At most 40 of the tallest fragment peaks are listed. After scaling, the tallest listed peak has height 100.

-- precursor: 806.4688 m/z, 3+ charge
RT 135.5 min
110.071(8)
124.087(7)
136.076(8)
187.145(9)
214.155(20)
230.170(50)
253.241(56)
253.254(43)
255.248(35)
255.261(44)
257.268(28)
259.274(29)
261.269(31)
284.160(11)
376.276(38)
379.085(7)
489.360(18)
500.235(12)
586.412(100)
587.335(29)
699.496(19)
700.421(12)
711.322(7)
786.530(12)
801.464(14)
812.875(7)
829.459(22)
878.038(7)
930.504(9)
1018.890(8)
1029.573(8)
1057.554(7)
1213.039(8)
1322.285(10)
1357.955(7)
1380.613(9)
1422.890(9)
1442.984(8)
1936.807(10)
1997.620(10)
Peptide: NK(+229.16)DLETVTLSDSSVLPLK(+229.16) (secure)
Error: +0.6 ppm; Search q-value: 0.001; Species: Mytilus galloprovincialis
Assigned peaks: whole tag at 230.170 | y1 at 376.276 | y2 at 489.360 | y3 at 586.412 | b3 at 587.335 | y4 at 699.496 | b4 at 700.421 | a5 at 801.464 | b5 at 829.459 | b6 at 930.504 | b7 at 1029.573

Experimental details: The origin of the sample is Mytilus galloprovincialis. The sample: material: oocytes; multiplexed conditions: seawater control, DMSO 1.5 M, ethylene glycol 1.5 M, each cryoprotectant with flash freezing or monitored slow freezing; fraction: 4. Protease for the digest: trypsin. Instrument: LTQ Orbitrap Elite.